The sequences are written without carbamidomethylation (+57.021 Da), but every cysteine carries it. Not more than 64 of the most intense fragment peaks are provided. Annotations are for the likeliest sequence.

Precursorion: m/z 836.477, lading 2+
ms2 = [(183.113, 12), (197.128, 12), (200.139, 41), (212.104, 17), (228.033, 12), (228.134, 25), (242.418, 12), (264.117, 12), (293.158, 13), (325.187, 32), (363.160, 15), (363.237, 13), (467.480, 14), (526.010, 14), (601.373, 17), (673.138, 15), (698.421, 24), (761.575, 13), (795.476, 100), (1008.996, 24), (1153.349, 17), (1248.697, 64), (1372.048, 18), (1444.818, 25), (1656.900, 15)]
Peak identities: 601.373 (y5) | 698.421 (y6 +P) | 795.476 (y7 +P) | 1248.697 (y11) | 1444.818 (y13 +PV) | 228.134 (b2 +NL) | 325.187 (b3 +P) | 200.139 (a2) | 197.128 (internal PV) | 212.104 (internal PN)
Proposed sequence: NLPVPNLEPPPPLKF
Estimated confidence: highly likely
Close rivals: nothing close
Molecular formula: C81H126N18O20
Backbone bonds with an ion: 6 of 14
Neutral mass: 1670.939 Da

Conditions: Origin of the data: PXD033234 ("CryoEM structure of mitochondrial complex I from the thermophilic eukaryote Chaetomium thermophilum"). The sample was obtained from Thermochaetoides thermophila. Sample details: material: purified mitochondrial complex I. Protease for the digest: trypsin. The fragmentation method was HCD, and the measurements were made on Orbitrap Fusion Lumos.